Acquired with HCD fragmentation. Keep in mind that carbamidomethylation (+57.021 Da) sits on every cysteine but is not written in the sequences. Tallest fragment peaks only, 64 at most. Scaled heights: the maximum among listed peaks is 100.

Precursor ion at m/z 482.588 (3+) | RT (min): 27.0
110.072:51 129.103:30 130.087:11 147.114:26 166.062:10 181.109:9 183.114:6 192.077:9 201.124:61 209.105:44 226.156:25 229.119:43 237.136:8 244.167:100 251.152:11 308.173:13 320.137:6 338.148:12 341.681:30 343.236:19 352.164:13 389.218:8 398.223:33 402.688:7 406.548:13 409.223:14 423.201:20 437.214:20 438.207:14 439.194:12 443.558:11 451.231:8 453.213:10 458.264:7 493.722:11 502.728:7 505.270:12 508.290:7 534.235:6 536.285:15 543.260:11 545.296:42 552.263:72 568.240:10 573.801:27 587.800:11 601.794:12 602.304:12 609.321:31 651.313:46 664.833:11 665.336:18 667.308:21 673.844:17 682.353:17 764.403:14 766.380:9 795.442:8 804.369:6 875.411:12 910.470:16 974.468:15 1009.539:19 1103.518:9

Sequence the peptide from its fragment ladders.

The precursor has m/z 482.588 and charge 3+, which gives a neutral mass of 1444.742 Da.

Reading the y ions from the C-terminus, with water plus a proton (19.018) as the start:
y1 147.114: +128.096 = K
y2 244.167: +97.053 = P
y3 343.236: +99.069 = V
y4 458.264: +115.028 = D
y5 545.296: +87.032 = S
y6 682.353: +137.057 = H
y7 795.442: +113.089 = L/I
y8 910.470: +115.028 = D
y9 1009.539: +99.069 = V
The gap from the last y ion to the whole peptide (MH+) is 436.21, which corresponds to a gap, not read here

b ladder, read from the N-terminal end, beginning with a proton (1.007):
b2 229.119: +228.112 = tentatively D + L/I, or E + V, or M + P, order unknown
b4 437.214: +208.095 = tentatively A + H, order unknown
b5 536.285: +99.071 = V
b6 651.313: +115.028 = D
b7 764.403: +113.090 = L/I
b? 1103.518: +339.115 = a gap, not read here
End of the b ladder to MH+ - H2O: 324.22 = a gap, not read here

Together the steps give (228.112 Da)(208.095 Da)VDLHSDVPK, with each open stretch written as its mass. Mass does not tell L from I, so L stands for either.

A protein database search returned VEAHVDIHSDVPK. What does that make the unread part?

Gap 228.112 -> VE (228.111)
Gap 208.095 -> AH (208.096)
The peptide's calculated mass is 1444.731 Da.

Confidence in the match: almost certain
Interpreted peaks:
110.072 H immonium
129.103 y1-H2O+
130.087 y1-NH3+
147.114 y1+
181.109 internal-AH-CO
201.124 a2+
209.105 internal-AH
226.156 y2-H2O+
229.119 b2+
237.136 internal-HV
244.167 y2+
251.152 internal-IH
308.173 internal-AHV
320.137 internal-EAH-H2O
338.148 internal-EAH
341.681 y6++
343.236 y3+
352.164 internal-HVD
389.218 y7-H2O++
398.223 y7++
406.548 y11+++
409.223 a4+
423.201 internal-AHVD
437.214 b4+
439.194 internal-HSDV
451.231 b8++
453.213 internal-DIHS
458.264 y4+
505.270 y9++
508.290 a5+
536.285 b5+
543.260 b10-H2O++
545.296 y5+
552.263 b10++
573.801 y10++
601.794 b11++
609.321 y11++
651.313 b6+
664.833 y12-H2O++
665.336 y6-NH3+
673.844 y12++
682.353 y6+
764.403 b7+
795.442 y7+
910.470 y8+
1009.539 y9+
1103.518 b10+